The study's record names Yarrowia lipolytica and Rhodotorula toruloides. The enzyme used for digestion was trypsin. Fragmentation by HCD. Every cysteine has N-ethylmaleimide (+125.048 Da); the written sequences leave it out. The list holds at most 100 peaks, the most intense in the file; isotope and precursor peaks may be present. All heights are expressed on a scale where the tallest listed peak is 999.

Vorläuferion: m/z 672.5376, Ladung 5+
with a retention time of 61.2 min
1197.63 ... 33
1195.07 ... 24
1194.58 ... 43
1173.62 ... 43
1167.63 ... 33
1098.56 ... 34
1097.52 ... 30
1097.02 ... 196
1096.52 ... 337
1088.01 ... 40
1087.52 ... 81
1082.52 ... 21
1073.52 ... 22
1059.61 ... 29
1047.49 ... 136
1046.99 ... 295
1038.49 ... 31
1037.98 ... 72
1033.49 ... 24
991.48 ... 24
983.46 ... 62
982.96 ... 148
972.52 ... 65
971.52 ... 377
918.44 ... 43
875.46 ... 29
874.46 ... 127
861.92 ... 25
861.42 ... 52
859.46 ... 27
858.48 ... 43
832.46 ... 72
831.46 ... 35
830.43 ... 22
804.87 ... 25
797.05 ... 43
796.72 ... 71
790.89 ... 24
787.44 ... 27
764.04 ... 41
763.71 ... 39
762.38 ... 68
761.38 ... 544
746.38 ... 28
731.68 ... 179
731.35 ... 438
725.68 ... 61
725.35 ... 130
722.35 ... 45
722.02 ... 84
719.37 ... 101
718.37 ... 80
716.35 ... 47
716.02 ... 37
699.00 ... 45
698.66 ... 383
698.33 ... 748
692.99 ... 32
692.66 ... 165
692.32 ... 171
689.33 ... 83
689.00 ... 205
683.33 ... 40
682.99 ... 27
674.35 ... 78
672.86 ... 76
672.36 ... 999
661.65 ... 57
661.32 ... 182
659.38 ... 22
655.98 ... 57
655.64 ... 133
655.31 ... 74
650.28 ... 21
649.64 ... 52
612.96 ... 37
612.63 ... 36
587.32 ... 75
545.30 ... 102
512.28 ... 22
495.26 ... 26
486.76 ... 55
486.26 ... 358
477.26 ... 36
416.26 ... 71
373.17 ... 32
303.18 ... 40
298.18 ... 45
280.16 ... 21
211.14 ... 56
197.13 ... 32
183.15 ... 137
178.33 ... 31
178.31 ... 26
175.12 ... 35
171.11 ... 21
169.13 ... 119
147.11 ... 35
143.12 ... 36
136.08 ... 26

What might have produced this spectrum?
ETGRLPESYVSHDHLNEQVPVPISEELQR - 99%

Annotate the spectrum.
136.08,imm. Y
169.13,internal VP-CO
175.12,y1
183.15,internal LP-CO
197.13,internal VP
211.14,internal LP
298.18,internal PIS
303.18,y2
416.26,y3
477.26,y8-H2O^2
486.26,y8^2
486.76,y8^2 M+1
545.30,y4
612.63,b16^3
612.96,b16^3 M+1
655.64,b17^3
655.98,b17^3 M+1
674.35,y5
698.33,b18^3
698.66,b18^3 M+1
699.00,b18^3 M+2
731.35,b19^3
731.68,b19^3 M+1
761.38,y6
762.38,y6 M+1
763.71,b20^3
764.04,b20^3 M+1
796.72,b21^3
797.05,b21^3 M+1
804.87,b14^2
861.42,b15^2
861.92,b15^2 M+1
874.46,y7
875.46,y7 M+1
918.44,b16^2
971.52,y8
972.52,y8 M+1
982.96,b17^2
983.46,b17^2 M+1
1033.49,b9
1037.98,b18-H2O^2
1038.49,b18-H2O^2 M+1
1046.99,b18^2
1047.49,b18^2 M+1
1087.52,b19-H2O^2
1088.01,b19-H2O^2 M+1
1096.52,b19^2
1097.02,b19^2 M+1
1097.52,b19^2 M+2
1167.63,y10
1194.58,b21^2